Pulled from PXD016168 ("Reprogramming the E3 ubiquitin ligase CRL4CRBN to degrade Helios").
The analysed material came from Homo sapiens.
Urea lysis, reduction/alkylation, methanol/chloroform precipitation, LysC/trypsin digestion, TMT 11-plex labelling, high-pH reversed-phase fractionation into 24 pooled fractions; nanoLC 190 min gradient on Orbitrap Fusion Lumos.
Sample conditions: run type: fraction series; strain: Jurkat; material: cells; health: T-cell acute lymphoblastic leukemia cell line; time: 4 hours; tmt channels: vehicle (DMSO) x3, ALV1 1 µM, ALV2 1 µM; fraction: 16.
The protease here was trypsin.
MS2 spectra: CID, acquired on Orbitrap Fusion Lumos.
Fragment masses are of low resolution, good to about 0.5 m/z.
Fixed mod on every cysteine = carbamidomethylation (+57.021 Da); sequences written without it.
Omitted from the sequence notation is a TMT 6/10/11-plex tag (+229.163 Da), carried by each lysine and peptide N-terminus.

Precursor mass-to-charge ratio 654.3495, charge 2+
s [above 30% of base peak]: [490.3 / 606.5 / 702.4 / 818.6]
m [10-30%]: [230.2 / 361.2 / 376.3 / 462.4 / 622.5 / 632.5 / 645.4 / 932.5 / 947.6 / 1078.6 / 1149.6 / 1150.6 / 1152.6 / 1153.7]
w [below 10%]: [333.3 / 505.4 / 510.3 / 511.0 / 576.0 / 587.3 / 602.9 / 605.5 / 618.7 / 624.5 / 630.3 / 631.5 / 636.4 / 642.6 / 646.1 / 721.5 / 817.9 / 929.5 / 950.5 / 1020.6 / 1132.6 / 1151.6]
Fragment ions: a1 = 333.3, b1 = 361.2, y1 = 376.3, a2 = 462.4, b2 = 490.3, y2 = 505.4, b3 = 587.3, y3 = 606.5, prec-18^2 = 645.4, b4 = 702.4, y4 = 721.5, y5 = 818.6, y6-18 = 929.5, b6 = 932.5, y6 = 947.6
Peptide: MEPDTEK, probability 99%
Calculated monoisotopic mass: 1306.6844 Da
Precursor mass error: -0.0 ppm
Matched intensity: 67%
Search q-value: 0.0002
From protein: E3 ubiquitin-protein ligase RBBP6 (RBBP6, Q7Z6E9)
Location: 1184-1190
Neutral mass: 1306.684 Da